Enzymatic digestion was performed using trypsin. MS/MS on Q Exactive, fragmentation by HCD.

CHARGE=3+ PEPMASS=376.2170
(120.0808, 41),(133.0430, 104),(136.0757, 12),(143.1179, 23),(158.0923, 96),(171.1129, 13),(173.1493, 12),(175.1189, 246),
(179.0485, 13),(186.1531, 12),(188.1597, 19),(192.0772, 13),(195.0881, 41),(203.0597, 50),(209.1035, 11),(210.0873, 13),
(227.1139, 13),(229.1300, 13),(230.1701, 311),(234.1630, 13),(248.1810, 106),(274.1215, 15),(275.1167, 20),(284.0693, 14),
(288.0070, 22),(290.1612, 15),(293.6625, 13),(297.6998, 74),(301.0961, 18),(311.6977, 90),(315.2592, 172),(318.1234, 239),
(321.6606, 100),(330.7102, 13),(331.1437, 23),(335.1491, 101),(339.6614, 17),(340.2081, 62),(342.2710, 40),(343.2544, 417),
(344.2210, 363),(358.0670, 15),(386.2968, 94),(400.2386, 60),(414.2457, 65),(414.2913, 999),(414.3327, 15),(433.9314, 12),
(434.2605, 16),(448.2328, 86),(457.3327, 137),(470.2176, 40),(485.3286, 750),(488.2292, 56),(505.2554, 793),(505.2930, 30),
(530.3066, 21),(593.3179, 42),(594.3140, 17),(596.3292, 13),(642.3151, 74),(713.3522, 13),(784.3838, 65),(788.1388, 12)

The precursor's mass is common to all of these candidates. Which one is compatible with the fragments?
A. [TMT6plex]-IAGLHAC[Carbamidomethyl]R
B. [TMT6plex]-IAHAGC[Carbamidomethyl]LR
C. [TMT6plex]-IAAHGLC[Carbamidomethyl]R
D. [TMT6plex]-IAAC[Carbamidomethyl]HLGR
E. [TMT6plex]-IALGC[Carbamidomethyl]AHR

C, [TMT6plex]-IAAHGLC[Carbamidomethyl]R. b and y ions with a match: 6 for A, 9 for B, 13 for C, 8 for D and 5 for E.

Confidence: 99%
Fragment annotation: 133.04 is C(cam) immonium, 143.12 is int(GL-CO), 158.09 is y(1)-NH3+, 171.11 is int(GL), 175.12 is y(1)+, 195.09 is int(HG), 209.10 is int(AH), 230.17 is whole tag, 274.12 is int(LC[Carbamidomethyl]), 311.70 is b(4)++, 315.26 is a(1)+, 318.12 is y(2)-NH3+, 321.66 is y(5)++, 331.14 is int(GLC[Carbamidomethyl]), 335.15 is y(2)+, 340.21 is b(5)++, 343.25 is b(1)+, 386.30 is a(2)+, 414.29 is b(2)+, 448.23 is y(3)+, 457.33 is a(3)+, 485.33 is b(3)+, 488.23 is y(4)-NH3+, 505.26 is y(4)+, 642.32 is y(5)+, 713.35 is y(6)+, 784.38 is y(7)+